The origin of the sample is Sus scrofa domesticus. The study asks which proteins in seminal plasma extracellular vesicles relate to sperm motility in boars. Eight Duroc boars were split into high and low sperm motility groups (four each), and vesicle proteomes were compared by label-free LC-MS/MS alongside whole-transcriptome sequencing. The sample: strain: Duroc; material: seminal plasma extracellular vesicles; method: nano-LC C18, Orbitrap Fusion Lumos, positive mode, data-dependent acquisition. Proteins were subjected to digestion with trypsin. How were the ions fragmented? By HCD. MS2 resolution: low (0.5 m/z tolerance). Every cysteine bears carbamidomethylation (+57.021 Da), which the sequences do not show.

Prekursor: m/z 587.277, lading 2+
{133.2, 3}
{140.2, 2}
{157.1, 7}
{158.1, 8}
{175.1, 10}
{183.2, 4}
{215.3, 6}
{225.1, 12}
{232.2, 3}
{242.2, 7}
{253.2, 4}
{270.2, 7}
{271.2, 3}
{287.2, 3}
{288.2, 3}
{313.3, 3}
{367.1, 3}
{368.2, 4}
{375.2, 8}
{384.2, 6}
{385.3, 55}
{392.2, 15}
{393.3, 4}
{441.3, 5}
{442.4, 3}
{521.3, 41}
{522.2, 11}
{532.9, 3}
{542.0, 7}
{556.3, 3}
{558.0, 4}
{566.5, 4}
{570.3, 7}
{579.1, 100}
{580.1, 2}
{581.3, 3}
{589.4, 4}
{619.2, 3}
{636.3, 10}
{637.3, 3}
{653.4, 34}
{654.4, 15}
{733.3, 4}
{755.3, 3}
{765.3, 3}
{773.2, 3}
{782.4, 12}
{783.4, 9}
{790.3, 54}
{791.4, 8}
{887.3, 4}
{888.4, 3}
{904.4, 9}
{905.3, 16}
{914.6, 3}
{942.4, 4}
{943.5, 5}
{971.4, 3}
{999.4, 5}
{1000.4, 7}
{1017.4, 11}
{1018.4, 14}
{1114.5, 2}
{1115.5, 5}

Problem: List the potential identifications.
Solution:
#1 RINGPDECGR: high

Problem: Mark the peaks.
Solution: 790.3 y7, 521.3 y4, 653.4 b6, 392.2 y3, 654.4 b6 13C, 782.4 b7, 522.2 y4 13C, 1017.4 y9, 175.1 y1, 636.3 y5, 904.4 y8, 375.2 y3-NH3, 158.1 y1-NH3, 791.4 y7 13C, 270.2 b2, 157.1 y1-H2O, 242.2 a2, 1000.4 y9-NH3, 384.2 b3, 441.3 b4, 393.3 y3 13C, 733.3 y6, 253.2 b2-NH3, 942.4 b8, 232.2 y2, 765.3 b7-NH3, 619.2 y5-NH3, 637.3 y5 13C, 773.2 y7-NH3

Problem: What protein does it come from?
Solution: Major seminal plasma glycoprotein PSP-II (P35496), residues 23 to 32; number of other genes with the same peptide: 2.

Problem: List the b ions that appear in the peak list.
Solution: b2, b3, b4, b6, b7 and b8.